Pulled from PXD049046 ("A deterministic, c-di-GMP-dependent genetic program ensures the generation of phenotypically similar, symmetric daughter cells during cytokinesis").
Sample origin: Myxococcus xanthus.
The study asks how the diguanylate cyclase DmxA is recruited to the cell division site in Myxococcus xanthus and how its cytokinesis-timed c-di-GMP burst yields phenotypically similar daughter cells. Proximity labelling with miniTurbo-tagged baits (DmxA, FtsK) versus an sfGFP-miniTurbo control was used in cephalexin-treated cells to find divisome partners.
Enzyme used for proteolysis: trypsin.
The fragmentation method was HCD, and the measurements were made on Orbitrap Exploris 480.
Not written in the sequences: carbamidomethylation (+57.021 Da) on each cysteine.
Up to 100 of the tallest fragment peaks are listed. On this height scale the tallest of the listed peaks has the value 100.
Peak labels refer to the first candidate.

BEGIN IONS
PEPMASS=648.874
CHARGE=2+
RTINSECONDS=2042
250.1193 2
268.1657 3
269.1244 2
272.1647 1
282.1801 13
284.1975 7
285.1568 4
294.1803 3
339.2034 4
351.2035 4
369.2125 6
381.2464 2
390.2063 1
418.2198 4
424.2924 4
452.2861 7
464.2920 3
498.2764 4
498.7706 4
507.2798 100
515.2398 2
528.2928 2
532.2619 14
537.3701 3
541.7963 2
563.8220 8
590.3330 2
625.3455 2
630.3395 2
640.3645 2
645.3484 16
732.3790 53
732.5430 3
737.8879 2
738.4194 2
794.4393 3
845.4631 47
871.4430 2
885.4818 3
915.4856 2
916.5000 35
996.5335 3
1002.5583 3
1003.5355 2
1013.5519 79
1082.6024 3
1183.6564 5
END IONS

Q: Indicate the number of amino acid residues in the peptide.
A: Residues: 12.

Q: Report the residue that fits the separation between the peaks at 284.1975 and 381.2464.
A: The gap comes to 97.0489. The residue that fits is proline (P), residue mass 97.0528.

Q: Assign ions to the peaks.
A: 418.2198 -> y3, 532.2619 -> y4, 645.3484 -> y5, 732.3790 -> y6, 845.4631 -> y7, 916.5000 -> y8, 1013.5519 -> y9, 507.2798 -> y9²⁺, 563.8220 -> y10²⁺, 1183.6564 -> y11, 284.1975 -> b3, 381.2464 -> b4, 452.2861 -> b5, 515.2398 -> y4-NH3, 996.5335 -> y9-NH3, 498.2764 -> y9-H2O²⁺, 498.7706 -> y9-NH3²⁺, 424.2924 -> a5, 640.3645 -> precursor-NH3²⁺, 268.1657 -> int GLP, 282.1801 -> int LPA, 339.2034 -> int GLPA, 369.2125 -> int PALS

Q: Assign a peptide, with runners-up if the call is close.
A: LGLPALSINWGR [very strong, 99%]

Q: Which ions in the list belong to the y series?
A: y3, y4, y5, y6, y7, y8, y9, y10 and y11.

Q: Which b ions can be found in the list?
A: b3, b4 and b5.

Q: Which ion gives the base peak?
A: At m/z 507.2798 the ion is y9²⁺, which denotes the last 9 residues (PALSINWGR), charge 2+.